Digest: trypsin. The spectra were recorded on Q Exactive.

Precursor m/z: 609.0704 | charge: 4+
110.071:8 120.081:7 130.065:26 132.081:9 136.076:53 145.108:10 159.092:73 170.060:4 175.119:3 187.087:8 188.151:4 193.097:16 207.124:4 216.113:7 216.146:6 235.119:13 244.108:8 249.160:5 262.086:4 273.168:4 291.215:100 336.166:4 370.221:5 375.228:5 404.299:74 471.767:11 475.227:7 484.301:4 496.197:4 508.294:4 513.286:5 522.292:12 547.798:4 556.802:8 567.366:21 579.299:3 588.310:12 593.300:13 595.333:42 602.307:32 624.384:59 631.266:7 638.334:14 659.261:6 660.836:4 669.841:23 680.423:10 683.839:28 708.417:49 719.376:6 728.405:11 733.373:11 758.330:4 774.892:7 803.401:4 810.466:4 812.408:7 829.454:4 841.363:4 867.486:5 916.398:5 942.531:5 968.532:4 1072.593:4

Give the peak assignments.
[(291.22, "y1"), (404.30, "y2"), (567.37, "y3"), (624.38, "y4"), (810.47, "y5"), (867.49, "y6"), (968.53, "y7"), (216.15, "b1"), (273.17, "b2"), (370.22, "b3"), (595.33, "b5"), (708.42, "b6"), (942.53, "b8"), (471.77, "b8++"), (522.29, "b9++"), (602.31, "b10++"), (683.84, "b11++"), (733.37, "b12++"), (812.41, "b14++"), (513.29, "b9-H2O++"), (593.30, "b10-H2O++"), (774.89, "b13-H2O++"), (803.40, "b14-H2O++"), (188.15, "a1"), (680.42, "a6"), (207.12, "int(PH-CO)"), (216.11, "int(GW-CO)"), (235.12, "int(PH)"), (244.11, "int(GW)"), (262.09, "int(TC(cam))"), (336.17, "int(PHT)"), (496.20, "int(PHTC(cam))"), (659.26, "int(PHTC(cam)Y)"), (758.33, "int(PHTC(cam)YV)"), (110.07, "H immonium"), (136.08, "Y immonium"), (159.09, "W immonium"), (145.11, "whole tag")]

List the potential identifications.
(itraq4)-AGPPQIPHTC(cam)YVTGWGYIK(itraq4)
Reliability: near certain, 99%
Runners-up: none found

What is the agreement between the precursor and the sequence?
The error is -1.2 ppm relative to the theoretical m/z of 609.0711.

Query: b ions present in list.
b1, b2, b3, b5, b6, b8, b9, b10, b11, b12 and b14.